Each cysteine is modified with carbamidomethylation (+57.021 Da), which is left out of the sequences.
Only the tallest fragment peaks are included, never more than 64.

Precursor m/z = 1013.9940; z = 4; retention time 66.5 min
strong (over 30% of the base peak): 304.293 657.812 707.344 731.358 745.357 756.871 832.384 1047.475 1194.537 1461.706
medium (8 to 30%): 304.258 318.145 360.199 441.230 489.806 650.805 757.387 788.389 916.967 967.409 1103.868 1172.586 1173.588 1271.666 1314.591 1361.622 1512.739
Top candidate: VDLGCHIDGYIAVVAYTVVCDASLPGIFGGTSGAQEQGR, 0.60 or other, 0.40
Annotation:
y(15): 1461.71
y(11): 1047.48
y(12): 1194.54
y(15)^2: 731.36
b(12)^2: 657.81
b(14)^2: 756.87
y(7): 745.36
y(8): 832.38
b(13)^2: 707.34
b(12): 1314.59
b(14): 1512.74
y(3): 360.20

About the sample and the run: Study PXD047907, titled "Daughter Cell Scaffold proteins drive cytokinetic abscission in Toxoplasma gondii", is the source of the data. Sample: Toxoplasma gondii GT1. Recorded for this sample: material: tachyzoites. Digested with trypsin. Which instrument? Q Exactive.